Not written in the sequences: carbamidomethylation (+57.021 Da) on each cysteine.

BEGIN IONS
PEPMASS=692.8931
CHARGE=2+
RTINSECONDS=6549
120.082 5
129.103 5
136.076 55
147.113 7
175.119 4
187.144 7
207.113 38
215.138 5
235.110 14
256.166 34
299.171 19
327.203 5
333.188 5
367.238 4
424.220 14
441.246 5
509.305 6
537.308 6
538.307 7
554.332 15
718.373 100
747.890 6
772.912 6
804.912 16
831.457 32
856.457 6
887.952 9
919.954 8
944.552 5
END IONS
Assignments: 129.103 y1-H2O, 147.113 y1, 256.166 b3, 299.171 IAN internal, 327.203 b4, 424.220 b5-NH3, 441.246 b5, 537.308 b6-NH3, 554.332 b6, 718.373 y8, 831.457 y9
Ranked matches:
- AAIANLIPSSTGAAK: strong, 90%
Monoisotopic mass: 1383.7722 Da | Mass error: -0.4 ppm | Intensity explained: 54% | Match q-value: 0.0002 | Measured neutral mass: 1383.772 Da | Order not fixed by the main ion series: A1-I3, P8-A14

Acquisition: Sample details: organism: Thalassiosira pseudonana; strain: CCMP1335; material: whole cells; treatment: zinc added (no cobalt); time: log phase; medium: EDTA-buffered trace metal seawater medium. The enzyme used for digestion was trypsin. The peptides were measured on Q Exactive.